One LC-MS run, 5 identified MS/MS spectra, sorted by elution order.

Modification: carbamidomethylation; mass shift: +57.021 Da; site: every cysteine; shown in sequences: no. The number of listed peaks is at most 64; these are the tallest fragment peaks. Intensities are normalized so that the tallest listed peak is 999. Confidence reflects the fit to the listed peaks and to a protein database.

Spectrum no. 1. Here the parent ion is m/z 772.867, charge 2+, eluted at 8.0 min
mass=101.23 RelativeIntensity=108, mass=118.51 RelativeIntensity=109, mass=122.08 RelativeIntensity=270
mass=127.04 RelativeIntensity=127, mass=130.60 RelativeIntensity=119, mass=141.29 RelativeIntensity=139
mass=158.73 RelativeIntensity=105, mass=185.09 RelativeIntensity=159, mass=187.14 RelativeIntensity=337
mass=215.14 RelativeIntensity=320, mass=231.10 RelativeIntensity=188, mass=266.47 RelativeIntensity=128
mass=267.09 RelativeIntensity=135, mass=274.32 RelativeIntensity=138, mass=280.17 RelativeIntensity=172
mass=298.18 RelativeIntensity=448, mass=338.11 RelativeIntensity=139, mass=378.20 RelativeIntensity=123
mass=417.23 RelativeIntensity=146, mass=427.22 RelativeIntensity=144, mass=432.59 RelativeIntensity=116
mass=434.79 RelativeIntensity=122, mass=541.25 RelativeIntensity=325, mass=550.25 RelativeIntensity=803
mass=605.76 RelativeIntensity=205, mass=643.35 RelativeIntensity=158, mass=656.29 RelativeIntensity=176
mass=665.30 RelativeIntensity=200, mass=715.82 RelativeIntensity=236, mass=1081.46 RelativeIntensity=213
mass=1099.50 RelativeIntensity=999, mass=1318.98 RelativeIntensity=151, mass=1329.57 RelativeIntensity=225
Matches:
#1 ITTEPDEDHKGSSK via the M+1 peak	0.90
Neutral mass: 1543.719 Da (M+1 peak)
Fragment assignments:
mass=101.23 RelativeIntensity=108 assignment=none, mass=118.51 RelativeIntensity=109 assignment=none, mass=122.08 RelativeIntensity=270 assignment=none
mass=127.04 RelativeIntensity=127 assignment=none, mass=130.60 RelativeIntensity=119 assignment=none, mass=141.29 RelativeIntensity=139 assignment=none
mass=158.73 RelativeIntensity=105 assignment=none, mass=185.09 RelativeIntensity=159 assignment=none, mass=187.14 RelativeIntensity=337 assignment=a2
mass=215.14 RelativeIntensity=320 assignment=b2, mass=231.10 RelativeIntensity=188 assignment=int TE, mass=266.47 RelativeIntensity=128 assignment=none
mass=267.09 RelativeIntensity=135 assignment=none, mass=274.32 RelativeIntensity=138 assignment=none, mass=280.17 RelativeIntensity=172 assignment=none
mass=298.18 RelativeIntensity=448 assignment=b3-18, mass=338.11 RelativeIntensity=139 assignment=none, mass=378.20 RelativeIntensity=123 assignment=y4
mass=417.23 RelativeIntensity=146 assignment=none, mass=427.22 RelativeIntensity=144 assignment=b4-18, mass=432.59 RelativeIntensity=116 assignment=none
mass=434.79 RelativeIntensity=122 assignment=none, mass=541.25 RelativeIntensity=325 assignment=y10-18^2, mass=550.25 RelativeIntensity=803 assignment=y10^2
mass=605.76 RelativeIntensity=205 assignment=y11-18^2, mass=643.35 RelativeIntensity=158 assignment=y6, mass=656.29 RelativeIntensity=176 assignment=y12-18^2
mass=665.30 RelativeIntensity=200 assignment=y12^2, mass=715.82 RelativeIntensity=236 assignment=y13^2, mass=1081.46 RelativeIntensity=213 assignment=none
mass=1099.50 RelativeIntensity=999 assignment=y10, mass=1318.98 RelativeIntensity=151 assignment=none, mass=1329.57 RelativeIntensity=225 assignment=y12

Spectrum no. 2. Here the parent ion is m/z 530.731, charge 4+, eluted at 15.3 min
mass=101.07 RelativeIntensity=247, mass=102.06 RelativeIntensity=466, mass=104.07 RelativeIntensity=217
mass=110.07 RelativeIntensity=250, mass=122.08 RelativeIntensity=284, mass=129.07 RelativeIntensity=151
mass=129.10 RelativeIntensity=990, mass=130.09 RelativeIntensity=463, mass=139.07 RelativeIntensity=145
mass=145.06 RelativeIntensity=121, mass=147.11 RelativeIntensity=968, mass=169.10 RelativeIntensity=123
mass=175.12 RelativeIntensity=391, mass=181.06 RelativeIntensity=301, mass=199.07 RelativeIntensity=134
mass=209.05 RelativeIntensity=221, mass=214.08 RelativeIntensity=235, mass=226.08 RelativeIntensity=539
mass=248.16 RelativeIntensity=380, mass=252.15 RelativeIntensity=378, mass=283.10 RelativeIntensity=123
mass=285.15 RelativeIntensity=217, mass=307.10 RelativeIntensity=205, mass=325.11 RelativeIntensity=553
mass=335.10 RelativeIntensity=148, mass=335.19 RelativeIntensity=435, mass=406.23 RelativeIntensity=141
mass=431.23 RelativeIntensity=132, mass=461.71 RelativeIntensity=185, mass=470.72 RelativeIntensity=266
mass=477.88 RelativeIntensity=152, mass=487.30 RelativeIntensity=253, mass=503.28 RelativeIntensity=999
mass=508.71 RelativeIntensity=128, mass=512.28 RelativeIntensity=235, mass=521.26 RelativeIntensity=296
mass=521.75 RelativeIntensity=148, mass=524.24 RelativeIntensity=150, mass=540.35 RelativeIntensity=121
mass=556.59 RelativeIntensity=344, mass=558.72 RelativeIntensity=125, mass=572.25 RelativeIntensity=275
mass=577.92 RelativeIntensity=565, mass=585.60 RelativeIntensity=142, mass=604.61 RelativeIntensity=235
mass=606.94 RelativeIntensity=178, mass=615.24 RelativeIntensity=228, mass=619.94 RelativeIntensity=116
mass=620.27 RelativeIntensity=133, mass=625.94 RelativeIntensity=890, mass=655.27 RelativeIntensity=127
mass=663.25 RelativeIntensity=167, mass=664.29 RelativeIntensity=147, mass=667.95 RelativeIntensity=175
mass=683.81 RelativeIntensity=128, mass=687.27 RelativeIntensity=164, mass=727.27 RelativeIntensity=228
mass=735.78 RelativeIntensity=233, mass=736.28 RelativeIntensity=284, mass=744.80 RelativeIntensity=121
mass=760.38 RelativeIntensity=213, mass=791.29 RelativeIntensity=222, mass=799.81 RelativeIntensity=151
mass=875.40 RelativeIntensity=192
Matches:
#1 ENGSSVDRM(ox)DHDEQPASTK via the M+1 peak	0.85
#2 ENGSSVDRMDH(ox)DEQPASTK via the M+1 peak	0.15
The doubt is over which residue is modified.
Neutral mass: 2118.895 Da (M+1 peak)
Fragment assignments (best match):
mass=101.07 RelativeIntensity=247 assignment=immonium Q, mass=102.06 RelativeIntensity=466 assignment=a1, mass=104.07 RelativeIntensity=217 assignment=none
mass=110.07 RelativeIntensity=250 assignment=immonium H, mass=122.08 RelativeIntensity=284 assignment=none, mass=129.07 RelativeIntensity=151 assignment=none
mass=129.10 RelativeIntensity=990 assignment=y1-18, mass=130.09 RelativeIntensity=463 assignment=y1-17, mass=139.07 RelativeIntensity=145 assignment=none
mass=145.06 RelativeIntensity=121 assignment=int GS, mass=147.11 RelativeIntensity=968 assignment=y1, mass=169.10 RelativeIntensity=123 assignment=int PA
mass=175.12 RelativeIntensity=391 assignment=none, mass=181.06 RelativeIntensity=301 assignment=none, mass=199.07 RelativeIntensity=134 assignment=none
mass=209.05 RelativeIntensity=221 assignment=none, mass=214.08 RelativeIntensity=235 assignment=none, mass=226.08 RelativeIntensity=539 assignment=b2-18
mass=248.16 RelativeIntensity=380 assignment=y2, mass=252.15 RelativeIntensity=378 assignment=y5^2, mass=283.10 RelativeIntensity=123 assignment=b3-18
mass=285.15 RelativeIntensity=217 assignment=none, mass=307.10 RelativeIntensity=205 assignment=none, mass=325.11 RelativeIntensity=553 assignment=none
mass=335.10 RelativeIntensity=148 assignment=none, mass=335.19 RelativeIntensity=435 assignment=y3, mass=406.23 RelativeIntensity=141 assignment=y4
mass=431.23 RelativeIntensity=132 assignment=none, mass=461.71 RelativeIntensity=185 assignment=none, mass=470.72 RelativeIntensity=266 assignment=none
mass=477.88 RelativeIntensity=152 assignment=none, mass=487.30 RelativeIntensity=253 assignment=none, mass=503.28 RelativeIntensity=999 assignment=y5
mass=508.71 RelativeIntensity=128 assignment=none, mass=512.28 RelativeIntensity=235 assignment=none, mass=521.26 RelativeIntensity=296 assignment=none
mass=521.75 RelativeIntensity=148 assignment=none, mass=524.24 RelativeIntensity=150 assignment=none, mass=540.35 RelativeIntensity=121 assignment=none
mass=556.59 RelativeIntensity=344 assignment=none, mass=558.72 RelativeIntensity=125 assignment=none, mass=572.25 RelativeIntensity=275 assignment=none
mass=577.92 RelativeIntensity=565 assignment=y15^3, mass=585.60 RelativeIntensity=142 assignment=none, mass=604.61 RelativeIntensity=235 assignment=none
mass=606.94 RelativeIntensity=178 assignment=y16^3, mass=615.24 RelativeIntensity=228 assignment=none, mass=619.94 RelativeIntensity=116 assignment=none
mass=620.27 RelativeIntensity=133 assignment=none, mass=625.94 RelativeIntensity=890 assignment=y17^3, mass=655.27 RelativeIntensity=127 assignment=none
mass=663.25 RelativeIntensity=167 assignment=none, mass=664.29 RelativeIntensity=147 assignment=none, mass=667.95 RelativeIntensity=175 assignment=none
mass=683.81 RelativeIntensity=128 assignment=none, mass=687.27 RelativeIntensity=164 assignment=none, mass=727.27 RelativeIntensity=228 assignment=none
mass=735.78 RelativeIntensity=233 assignment=b13-18^2, mass=736.28 RelativeIntensity=284 assignment=b13-18^2 13C, mass=744.80 RelativeIntensity=121 assignment=none
mass=760.38 RelativeIntensity=213 assignment=none, mass=791.29 RelativeIntensity=222 assignment=none, mass=799.81 RelativeIntensity=151 assignment=b14-18^2
mass=875.40 RelativeIntensity=192 assignment=y8

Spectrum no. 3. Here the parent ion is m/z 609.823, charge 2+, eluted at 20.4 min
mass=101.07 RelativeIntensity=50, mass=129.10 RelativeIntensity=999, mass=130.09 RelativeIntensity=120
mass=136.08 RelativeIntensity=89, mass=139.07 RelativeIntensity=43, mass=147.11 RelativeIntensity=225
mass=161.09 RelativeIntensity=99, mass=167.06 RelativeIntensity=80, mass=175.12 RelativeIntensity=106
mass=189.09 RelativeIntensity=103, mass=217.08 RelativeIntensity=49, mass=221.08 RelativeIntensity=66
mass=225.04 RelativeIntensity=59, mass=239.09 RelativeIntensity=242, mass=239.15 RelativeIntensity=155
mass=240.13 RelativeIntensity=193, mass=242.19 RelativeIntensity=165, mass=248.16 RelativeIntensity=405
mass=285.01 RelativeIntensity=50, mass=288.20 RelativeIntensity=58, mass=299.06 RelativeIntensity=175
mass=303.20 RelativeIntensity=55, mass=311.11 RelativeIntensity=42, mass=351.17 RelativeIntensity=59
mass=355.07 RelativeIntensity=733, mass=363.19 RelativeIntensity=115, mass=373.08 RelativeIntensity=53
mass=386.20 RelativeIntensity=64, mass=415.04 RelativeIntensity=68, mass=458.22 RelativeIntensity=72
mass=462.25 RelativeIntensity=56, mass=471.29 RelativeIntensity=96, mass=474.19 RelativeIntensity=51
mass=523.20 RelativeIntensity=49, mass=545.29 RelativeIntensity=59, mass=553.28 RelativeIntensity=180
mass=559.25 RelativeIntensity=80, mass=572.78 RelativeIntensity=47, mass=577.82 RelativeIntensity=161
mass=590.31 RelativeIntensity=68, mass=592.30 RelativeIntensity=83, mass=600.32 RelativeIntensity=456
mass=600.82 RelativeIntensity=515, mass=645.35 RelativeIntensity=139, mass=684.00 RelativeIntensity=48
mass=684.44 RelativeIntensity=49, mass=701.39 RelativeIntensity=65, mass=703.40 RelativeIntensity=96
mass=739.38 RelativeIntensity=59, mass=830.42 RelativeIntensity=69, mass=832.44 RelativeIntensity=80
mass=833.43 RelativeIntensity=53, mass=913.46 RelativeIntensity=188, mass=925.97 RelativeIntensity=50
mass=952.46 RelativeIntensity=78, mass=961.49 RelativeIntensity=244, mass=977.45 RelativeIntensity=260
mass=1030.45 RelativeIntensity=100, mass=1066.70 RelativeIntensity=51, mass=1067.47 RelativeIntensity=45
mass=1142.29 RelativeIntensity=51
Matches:
#1 QKEELQVDTK via the M+1 peak	0.99
Neutral mass: 1217.631 Da (M+1 peak)
Fragment assignments:
mass=101.07 RelativeIntensity=50 assignment=a1, mass=129.10 RelativeIntensity=999 assignment=y1-18, mass=130.09 RelativeIntensity=120 assignment=y1-17
mass=136.08 RelativeIntensity=89 assignment=none, mass=139.07 RelativeIntensity=43 assignment=none, mass=147.11 RelativeIntensity=225 assignment=y1
mass=161.09 RelativeIntensity=99 assignment=none, mass=167.06 RelativeIntensity=80 assignment=none, mass=175.12 RelativeIntensity=106 assignment=none
mass=189.09 RelativeIntensity=103 assignment=none, mass=217.08 RelativeIntensity=49 assignment=none, mass=221.08 RelativeIntensity=66 assignment=none
mass=225.04 RelativeIntensity=59 assignment=none, mass=239.09 RelativeIntensity=242 assignment=none, mass=239.15 RelativeIntensity=155 assignment=b2-18
mass=240.13 RelativeIntensity=193 assignment=b2-17, mass=242.19 RelativeIntensity=165 assignment=none, mass=248.16 RelativeIntensity=405 assignment=y2
mass=285.01 RelativeIntensity=50 assignment=none, mass=288.20 RelativeIntensity=58 assignment=none, mass=299.06 RelativeIntensity=175 assignment=none
mass=303.20 RelativeIntensity=55 assignment=none, mass=311.11 RelativeIntensity=42 assignment=none, mass=351.17 RelativeIntensity=59 assignment=none
mass=355.07 RelativeIntensity=733 assignment=none, mass=363.19 RelativeIntensity=115 assignment=y3, mass=373.08 RelativeIntensity=53 assignment=none
mass=386.20 RelativeIntensity=64 assignment=b3, mass=415.04 RelativeIntensity=68 assignment=none, mass=458.22 RelativeIntensity=72 assignment=none
mass=462.25 RelativeIntensity=56 assignment=y4, mass=471.29 RelativeIntensity=96 assignment=none, mass=474.19 RelativeIntensity=51 assignment=none
mass=523.20 RelativeIntensity=49 assignment=none, mass=545.29 RelativeIntensity=59 assignment=y9^2, mass=553.28 RelativeIntensity=180 assignment=none
mass=559.25 RelativeIntensity=80 assignment=none, mass=572.78 RelativeIntensity=47 assignment=none, mass=577.82 RelativeIntensity=161 assignment=none
mass=590.31 RelativeIntensity=68 assignment=y5, mass=592.30 RelativeIntensity=83 assignment=none, mass=600.32 RelativeIntensity=456 assignment=parent-18^2
mass=600.82 RelativeIntensity=515 assignment=parent-17^2, mass=645.35 RelativeIntensity=139 assignment=none, mass=684.00 RelativeIntensity=48 assignment=none
mass=684.44 RelativeIntensity=49 assignment=none, mass=701.39 RelativeIntensity=65 assignment=none, mass=703.40 RelativeIntensity=96 assignment=y6
mass=739.38 RelativeIntensity=59 assignment=none, mass=830.42 RelativeIntensity=69 assignment=none, mass=832.44 RelativeIntensity=80 assignment=y7
mass=833.43 RelativeIntensity=53 assignment=none, mass=913.46 RelativeIntensity=188 assignment=none, mass=925.97 RelativeIntensity=50 assignment=none
mass=952.46 RelativeIntensity=78 assignment=none, mass=961.49 RelativeIntensity=244 assignment=y8, mass=977.45 RelativeIntensity=260 assignment=none
mass=1030.45 RelativeIntensity=100 assignment=none, mass=1066.70 RelativeIntensity=51 assignment=none, mass=1067.47 RelativeIntensity=45 assignment=none
mass=1142.29 RelativeIntensity=51 assignment=none

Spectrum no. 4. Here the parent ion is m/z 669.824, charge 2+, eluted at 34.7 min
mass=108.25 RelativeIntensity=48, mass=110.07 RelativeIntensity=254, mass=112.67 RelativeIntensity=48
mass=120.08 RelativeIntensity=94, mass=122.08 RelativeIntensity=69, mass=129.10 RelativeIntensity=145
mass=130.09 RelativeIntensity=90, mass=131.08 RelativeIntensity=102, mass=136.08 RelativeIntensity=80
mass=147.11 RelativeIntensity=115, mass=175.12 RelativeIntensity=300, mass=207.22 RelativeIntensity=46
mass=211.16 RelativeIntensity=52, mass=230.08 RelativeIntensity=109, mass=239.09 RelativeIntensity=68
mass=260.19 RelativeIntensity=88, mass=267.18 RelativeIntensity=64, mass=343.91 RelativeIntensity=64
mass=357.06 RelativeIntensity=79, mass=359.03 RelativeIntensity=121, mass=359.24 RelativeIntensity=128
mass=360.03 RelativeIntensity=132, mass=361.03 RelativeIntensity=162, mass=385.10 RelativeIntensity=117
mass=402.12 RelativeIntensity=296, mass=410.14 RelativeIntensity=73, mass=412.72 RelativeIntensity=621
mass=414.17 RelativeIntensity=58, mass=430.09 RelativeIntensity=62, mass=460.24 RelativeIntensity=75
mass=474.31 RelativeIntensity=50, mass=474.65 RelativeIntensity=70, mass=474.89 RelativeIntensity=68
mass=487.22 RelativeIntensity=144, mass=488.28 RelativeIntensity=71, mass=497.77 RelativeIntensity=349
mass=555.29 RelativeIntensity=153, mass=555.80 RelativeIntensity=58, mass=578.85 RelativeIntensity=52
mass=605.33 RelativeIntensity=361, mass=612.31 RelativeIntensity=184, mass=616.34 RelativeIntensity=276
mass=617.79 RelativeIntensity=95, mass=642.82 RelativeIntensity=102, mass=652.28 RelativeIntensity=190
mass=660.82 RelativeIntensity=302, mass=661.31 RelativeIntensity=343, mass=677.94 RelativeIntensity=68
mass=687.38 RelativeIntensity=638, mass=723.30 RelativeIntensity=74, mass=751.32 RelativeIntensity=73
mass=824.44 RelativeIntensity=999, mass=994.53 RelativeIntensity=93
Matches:
#1 DNN(deam)GIHAQEALR	0.99
Neutral mass: 1337.633 Da
Fragment assignments:
mass=108.25 RelativeIntensity=48 assignment=none, mass=110.07 RelativeIntensity=254 assignment=immonium H, mass=112.67 RelativeIntensity=48 assignment=none
mass=120.08 RelativeIntensity=94 assignment=none, mass=122.08 RelativeIntensity=69 assignment=none, mass=129.10 RelativeIntensity=145 assignment=none
mass=130.09 RelativeIntensity=90 assignment=none, mass=131.08 RelativeIntensity=102 assignment=none, mass=136.08 RelativeIntensity=80 assignment=none
mass=147.11 RelativeIntensity=115 assignment=none, mass=175.12 RelativeIntensity=300 assignment=y1, mass=207.22 RelativeIntensity=46 assignment=none
mass=211.16 RelativeIntensity=52 assignment=none, mass=230.08 RelativeIntensity=109 assignment=b2, mass=239.09 RelativeIntensity=68 assignment=none
mass=260.19 RelativeIntensity=88 assignment=none, mass=267.18 RelativeIntensity=64 assignment=none, mass=343.91 RelativeIntensity=64 assignment=none
mass=357.06 RelativeIntensity=79 assignment=none, mass=359.03 RelativeIntensity=121 assignment=none, mass=359.24 RelativeIntensity=128 assignment=y3
mass=360.03 RelativeIntensity=132 assignment=none, mass=361.03 RelativeIntensity=162 assignment=none, mass=385.10 RelativeIntensity=117 assignment=b4-17
mass=402.12 RelativeIntensity=296 assignment=b4, mass=410.14 RelativeIntensity=73 assignment=none, mass=412.72 RelativeIntensity=621 assignment=y7^2
mass=414.17 RelativeIntensity=58 assignment=none, mass=430.09 RelativeIntensity=62 assignment=none, mass=460.24 RelativeIntensity=75 assignment=none
mass=474.31 RelativeIntensity=50 assignment=none, mass=474.65 RelativeIntensity=70 assignment=none, mass=474.89 RelativeIntensity=68 assignment=none
mass=487.22 RelativeIntensity=144 assignment=none, mass=488.28 RelativeIntensity=71 assignment=y4, mass=497.77 RelativeIntensity=349 assignment=y9^2
mass=555.29 RelativeIntensity=153 assignment=y10^2, mass=555.80 RelativeIntensity=58 assignment=none, mass=578.85 RelativeIntensity=52 assignment=none
mass=605.33 RelativeIntensity=361 assignment=none, mass=612.31 RelativeIntensity=184 assignment=y11^2, mass=616.34 RelativeIntensity=276 assignment=y5
mass=617.79 RelativeIntensity=95 assignment=none, mass=642.82 RelativeIntensity=102 assignment=none, mass=652.28 RelativeIntensity=190 assignment=none
mass=660.82 RelativeIntensity=302 assignment=parent-18^2, mass=661.31 RelativeIntensity=343 assignment=parent-17^2, mass=677.94 RelativeIntensity=68 assignment=none
mass=687.38 RelativeIntensity=638 assignment=y6, mass=723.30 RelativeIntensity=74 assignment=b7, mass=751.32 RelativeIntensity=73 assignment=none
mass=824.44 RelativeIntensity=999 assignment=y7, mass=994.53 RelativeIntensity=93 assignment=none

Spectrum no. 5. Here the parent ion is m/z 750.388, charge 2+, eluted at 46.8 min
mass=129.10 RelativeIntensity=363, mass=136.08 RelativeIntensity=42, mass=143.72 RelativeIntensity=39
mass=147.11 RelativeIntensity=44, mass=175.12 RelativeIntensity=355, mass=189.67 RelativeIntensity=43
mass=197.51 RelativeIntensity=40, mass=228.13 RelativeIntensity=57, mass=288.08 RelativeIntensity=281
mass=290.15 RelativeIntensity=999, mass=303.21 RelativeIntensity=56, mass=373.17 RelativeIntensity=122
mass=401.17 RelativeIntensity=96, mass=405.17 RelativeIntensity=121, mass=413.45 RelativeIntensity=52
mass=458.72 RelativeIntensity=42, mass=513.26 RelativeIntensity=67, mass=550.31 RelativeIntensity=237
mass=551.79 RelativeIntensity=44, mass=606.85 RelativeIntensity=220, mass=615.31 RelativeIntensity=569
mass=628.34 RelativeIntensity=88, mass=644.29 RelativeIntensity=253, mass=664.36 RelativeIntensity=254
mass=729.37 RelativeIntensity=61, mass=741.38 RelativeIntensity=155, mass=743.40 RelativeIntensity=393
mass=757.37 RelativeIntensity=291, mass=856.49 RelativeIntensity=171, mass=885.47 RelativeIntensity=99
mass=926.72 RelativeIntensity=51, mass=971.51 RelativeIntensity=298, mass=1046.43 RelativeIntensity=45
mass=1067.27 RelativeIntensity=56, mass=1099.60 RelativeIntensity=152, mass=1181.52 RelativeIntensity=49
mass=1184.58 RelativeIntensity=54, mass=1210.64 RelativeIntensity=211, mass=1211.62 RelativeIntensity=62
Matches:
#1 GDDIKDLKPLN(deam)DR	0.99
Neutral mass: 1498.761 Da
Fragment assignments:
mass=129.10 RelativeIntensity=363 assignment=none, mass=136.08 RelativeIntensity=42 assignment=none, mass=143.72 RelativeIntensity=39 assignment=none
mass=147.11 RelativeIntensity=44 assignment=none, mass=175.12 RelativeIntensity=355 assignment=y1, mass=189.67 RelativeIntensity=43 assignment=none
mass=197.51 RelativeIntensity=40 assignment=none, mass=228.13 RelativeIntensity=57 assignment=none, mass=288.08 RelativeIntensity=281 assignment=b3
mass=290.15 RelativeIntensity=999 assignment=y2, mass=303.21 RelativeIntensity=56 assignment=none, mass=373.17 RelativeIntensity=122 assignment=a4
mass=401.17 RelativeIntensity=96 assignment=b4, mass=405.17 RelativeIntensity=121 assignment=y3, mass=413.45 RelativeIntensity=52 assignment=none
mass=458.72 RelativeIntensity=42 assignment=none, mass=513.26 RelativeIntensity=67 assignment=none, mass=550.31 RelativeIntensity=237 assignment=y9^2
mass=551.79 RelativeIntensity=44 assignment=none, mass=606.85 RelativeIntensity=220 assignment=y10^2, mass=615.31 RelativeIntensity=569 assignment=y5
mass=628.34 RelativeIntensity=88 assignment=none, mass=644.29 RelativeIntensity=253 assignment=b6, mass=664.36 RelativeIntensity=254 assignment=y11^2
mass=729.37 RelativeIntensity=61 assignment=a7, mass=741.38 RelativeIntensity=155 assignment=parent-18^2, mass=743.40 RelativeIntensity=393 assignment=y6
mass=757.37 RelativeIntensity=291 assignment=b7, mass=856.49 RelativeIntensity=171 assignment=y7, mass=885.47 RelativeIntensity=99 assignment=b8
mass=926.72 RelativeIntensity=51 assignment=none, mass=971.51 RelativeIntensity=298 assignment=y8, mass=1046.43 RelativeIntensity=45 assignment=none
mass=1067.27 RelativeIntensity=56 assignment=none, mass=1099.60 RelativeIntensity=152 assignment=y9, mass=1181.52 RelativeIntensity=49 assignment=none
mass=1184.58 RelativeIntensity=54 assignment=none, mass=1210.64 RelativeIntensity=211 assignment=b11, mass=1211.62 RelativeIntensity=62 assignment=none

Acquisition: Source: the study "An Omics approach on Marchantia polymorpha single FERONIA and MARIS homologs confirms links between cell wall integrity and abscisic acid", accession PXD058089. Material from Marchantia polymorpha was analysed. Enzyme used for proteolysis: trypsin. Mass spectrometer: Q Exactive Plus. Fragmentation method: HCD.